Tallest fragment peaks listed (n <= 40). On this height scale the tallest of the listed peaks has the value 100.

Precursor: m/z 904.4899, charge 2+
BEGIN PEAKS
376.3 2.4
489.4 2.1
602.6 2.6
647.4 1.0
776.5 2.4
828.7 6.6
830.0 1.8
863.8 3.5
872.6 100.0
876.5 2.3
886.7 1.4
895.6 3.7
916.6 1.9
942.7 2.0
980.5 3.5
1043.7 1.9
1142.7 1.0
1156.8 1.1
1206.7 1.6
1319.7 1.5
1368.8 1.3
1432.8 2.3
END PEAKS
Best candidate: [TMT6plex]-DC[Carbamidomethyl]M[Oxidation]LTNPELLK[TMT6plex] - 99%
Modifications: a TMT 6/10/11-plex tag on the N-terminus, carbamidomethylation on C2, oxidation on M3 and a TMT 6/10/11-plex tag on K11
Mass error: +1.5 ppm
Bond coverage: 7 of 10
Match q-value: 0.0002
Neutral mass: 1806.965 Da
Peaks accounted for:
376.3: y1
489.4: y2
602.6: y3
828.7: y5
942.7: y6
1043.7: y7
1156.8: y8
980.5: b6
1206.7: b8
1319.7: b9
1432.8: b10
895.6: p-H2O²⁺

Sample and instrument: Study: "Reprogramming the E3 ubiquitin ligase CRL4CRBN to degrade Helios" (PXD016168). The sample was sourced from Homo sapiens. The sample: run type: fraction series; strain: Jurkat; material: cells; health: T-cell acute lymphoblastic leukemia cell line; time: 4 hours; tmt channels: vehicle (DMSO) x3, ALV1 1 µM, ALV2 1 µM; fraction: 20. Enzyme: trypsin. Precursors were fragmented using CID; instrument: Orbitrap Fusion Lumos. Expect fragment mass errors of up to 0.5 m/z.